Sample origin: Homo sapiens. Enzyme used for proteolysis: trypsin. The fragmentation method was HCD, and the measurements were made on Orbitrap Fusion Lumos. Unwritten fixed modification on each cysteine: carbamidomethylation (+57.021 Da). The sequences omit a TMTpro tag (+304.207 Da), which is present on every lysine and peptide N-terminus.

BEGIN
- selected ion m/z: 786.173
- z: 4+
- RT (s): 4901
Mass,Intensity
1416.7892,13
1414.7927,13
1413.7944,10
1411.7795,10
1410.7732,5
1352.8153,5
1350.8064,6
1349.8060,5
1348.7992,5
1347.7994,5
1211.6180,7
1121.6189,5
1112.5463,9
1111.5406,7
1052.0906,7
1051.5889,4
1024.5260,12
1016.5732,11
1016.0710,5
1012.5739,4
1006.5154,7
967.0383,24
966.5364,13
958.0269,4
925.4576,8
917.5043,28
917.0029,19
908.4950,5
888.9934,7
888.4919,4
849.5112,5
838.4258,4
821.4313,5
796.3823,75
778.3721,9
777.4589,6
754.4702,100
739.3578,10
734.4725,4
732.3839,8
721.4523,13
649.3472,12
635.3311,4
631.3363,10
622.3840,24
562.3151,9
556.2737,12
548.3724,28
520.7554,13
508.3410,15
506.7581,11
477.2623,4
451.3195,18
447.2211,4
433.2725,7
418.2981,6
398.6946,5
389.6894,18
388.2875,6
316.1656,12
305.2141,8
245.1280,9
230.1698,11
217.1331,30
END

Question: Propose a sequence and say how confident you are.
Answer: QESM(+15.99)PFAVVGSDKEYQVNGK
ID confidence: 99%
Other contenders: nothing close

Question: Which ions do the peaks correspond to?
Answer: 305.2141 (whole tag) | 316.1656 (internal PFA) | 433.2725 (b1) | 451.3195 (y1) | 508.3410 (y2) | 562.3151 (b2) | 622.3840 (y3) | 631.3363 (b3-18) | 649.3472 (b3) | 721.4523 (y4) | 732.3839 (b4-64) | 778.3721 (b4-18) | 796.3823 (b4) | 849.5112 (y5) | 888.4919 (y10^2+) | 888.9934 (y10^2+ iso1) | 908.4950 (y11-17^2+) | 917.0029 (y11^2+) | 917.5043 (y11^2+ iso1) | 958.0269 (y12-17^2+) | 966.5364 (y12^2+) | 967.0383 (y12^2+ iso1) | 1012.5739 (y6) | 1016.0710 (y13^2+) | 1016.5732 (y13^2+ iso1) | 1051.5889 (y14^2+) | 1052.0906 (y14^2+ iso1) | 1111.5406 (b7) | 1112.5463 (b7 iso1)

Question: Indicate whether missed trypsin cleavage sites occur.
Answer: Missed after K13; count 1.

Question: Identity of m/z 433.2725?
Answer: Ion b1 is the peak at m/z 433.2725: the first residue (Q), charge 1+.

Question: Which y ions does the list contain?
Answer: y1, y2, y3, y4, y5, y6, y10, y11, y12, y13 and y14.

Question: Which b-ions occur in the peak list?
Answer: b1, b2, b3, b4 and b7.